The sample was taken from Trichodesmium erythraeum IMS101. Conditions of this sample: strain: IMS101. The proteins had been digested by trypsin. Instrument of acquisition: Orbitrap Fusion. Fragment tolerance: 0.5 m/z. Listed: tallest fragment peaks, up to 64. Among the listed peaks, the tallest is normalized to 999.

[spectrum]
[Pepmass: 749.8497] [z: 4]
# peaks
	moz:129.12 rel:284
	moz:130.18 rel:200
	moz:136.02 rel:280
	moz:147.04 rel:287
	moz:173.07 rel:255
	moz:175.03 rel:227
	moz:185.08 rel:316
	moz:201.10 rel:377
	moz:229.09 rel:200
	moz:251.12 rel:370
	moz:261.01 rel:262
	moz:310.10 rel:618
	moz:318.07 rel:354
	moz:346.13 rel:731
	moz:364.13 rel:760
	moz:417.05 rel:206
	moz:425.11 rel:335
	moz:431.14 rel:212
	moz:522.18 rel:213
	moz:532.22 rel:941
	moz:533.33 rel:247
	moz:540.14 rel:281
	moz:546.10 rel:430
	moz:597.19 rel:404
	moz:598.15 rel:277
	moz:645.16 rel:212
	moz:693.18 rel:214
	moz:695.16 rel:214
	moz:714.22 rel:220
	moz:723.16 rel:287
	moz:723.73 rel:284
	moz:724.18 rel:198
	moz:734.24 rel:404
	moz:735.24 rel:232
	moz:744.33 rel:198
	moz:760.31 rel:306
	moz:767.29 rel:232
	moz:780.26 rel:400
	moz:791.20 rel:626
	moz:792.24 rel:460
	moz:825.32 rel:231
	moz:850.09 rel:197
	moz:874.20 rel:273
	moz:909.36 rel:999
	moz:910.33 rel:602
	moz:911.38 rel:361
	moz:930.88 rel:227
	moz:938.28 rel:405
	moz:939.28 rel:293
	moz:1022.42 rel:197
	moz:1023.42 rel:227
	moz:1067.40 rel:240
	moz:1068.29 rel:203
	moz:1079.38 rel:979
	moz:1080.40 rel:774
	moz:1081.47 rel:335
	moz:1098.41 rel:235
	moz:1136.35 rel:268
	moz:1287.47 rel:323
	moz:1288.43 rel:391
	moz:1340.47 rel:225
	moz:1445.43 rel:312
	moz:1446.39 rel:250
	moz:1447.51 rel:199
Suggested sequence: HIIPAFDDLGMEVIGTGYEFGHGDDYK
Assignment confidence: 0.99
Explained intensity: 60%
Bond coverage: 18 of 26
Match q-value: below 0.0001
Taxon: Trichodesmium erythraeum
Peak labels: y1+ = 147.04, y2+ = 310.10, y3+ = 425.11, y4+ = 540.14, y5+ = 597.19, y6+ = 734.24, y7+ = 791.20, y8+ = 938.28, y9+ = 1067.40, y11+ = 1287.47, y13+ = 1445.43, y13++ = 723.16, y14++ = 780.26, b2+ = 251.12, b3+ = 364.13, b5+ = 532.22, b8+ = 909.36, b9+ = 1022.42, b10+ = 1079.38, y4-H2O+ = 522.18, y13-H2O++ = 714.22, b3-H2O+ = 346.13, b14-H2O++ or y21-H2O+++ = 767.29, Imm-Y = 136.02, b5+ 13C = 533.33, y6+ 13C = 735.24, b8+ 13C = 910.33, y8+ 13C = 939.28, y9+ 13C = 1068.29, b10+ 13C = 1080.40, y13+ 13C = 1446.39